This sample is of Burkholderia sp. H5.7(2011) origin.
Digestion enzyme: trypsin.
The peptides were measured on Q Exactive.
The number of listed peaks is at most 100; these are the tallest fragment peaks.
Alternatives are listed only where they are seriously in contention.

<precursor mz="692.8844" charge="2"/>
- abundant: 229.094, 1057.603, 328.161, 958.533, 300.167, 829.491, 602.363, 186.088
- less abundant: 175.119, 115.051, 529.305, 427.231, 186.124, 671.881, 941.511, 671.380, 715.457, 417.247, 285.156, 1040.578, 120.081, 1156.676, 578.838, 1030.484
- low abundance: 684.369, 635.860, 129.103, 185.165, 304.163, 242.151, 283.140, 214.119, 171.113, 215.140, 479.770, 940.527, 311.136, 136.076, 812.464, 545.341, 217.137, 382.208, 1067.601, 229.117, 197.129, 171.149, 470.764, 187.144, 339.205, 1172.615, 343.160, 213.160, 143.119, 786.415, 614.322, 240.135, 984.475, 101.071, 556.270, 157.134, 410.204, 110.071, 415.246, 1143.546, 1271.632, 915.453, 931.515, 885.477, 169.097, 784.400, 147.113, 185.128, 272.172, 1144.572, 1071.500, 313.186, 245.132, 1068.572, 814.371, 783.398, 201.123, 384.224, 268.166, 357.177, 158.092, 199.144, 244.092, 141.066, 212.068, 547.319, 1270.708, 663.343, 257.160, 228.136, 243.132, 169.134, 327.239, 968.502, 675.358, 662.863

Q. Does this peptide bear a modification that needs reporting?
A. Yes, the peptide bears carbamylation on the N-terminus.

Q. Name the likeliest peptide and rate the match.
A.
1) [Carbamyl]-ANVVENLGKLER: 0.85
2) none of these: 0.15

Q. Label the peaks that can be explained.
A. b(2) 229.094 | y(9) 1057.603 | b(3) 328.161 | y(8) 958.533 | a(3) 300.167 | y(7) 829.491 | y(5) 602.363 | y(1) 175.119 | b(1) 115.051 | y(9)²⁺ 529.305 | b(4) 427.231 | internal GK 186.124 | y(8)-NH3 941.511 | y(3) 417.247 | internal NLG 285.156 | y(9)-NH3 1040.578 | y(10) 1156.676 | y(10)²⁺ 578.838 | precursor-NH3²⁺ 684.369 | y(11)²⁺ 635.860 | y(2) 304.163 | internal NV 214.119 | internal LG 171.113 | y(8)²⁺ 479.770 | y(8)-H2O 940.527 | b(3)-NH3 311.136 | y(7)-NH3 812.464 | y(4) 545.341 | internal VE 229.117 | internal VV-CO 171.149 | y(8)-H2O²⁺ 470.764 | internal VEN 343.160 | internal LG-CO 143.119 | b(5) 556.270 | b(4)-NH3 410.204 | y(7)²⁺ 415.246 | internal NVV 313.186 | b(7) 783.398 | internal VE-CO 201.123 | internal ENL 357.177 | y(1)-NH3 158.092 | internal VV 199.144 | internal EN 244.092 | b(2)-NH3 212.068 | y(11) 1270.708 | internal NL 228.136

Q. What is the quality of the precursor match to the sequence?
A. The calculated m/z equals 692.8808; accordingly, the error equals +5.2 ppm.

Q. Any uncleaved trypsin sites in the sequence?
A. 1, on the C-terminal side of K9.

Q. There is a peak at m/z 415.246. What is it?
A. m/z 415.246 is assigned as y(7)²⁺, that is, the last 7 residues (NLGKLER), charge 2+.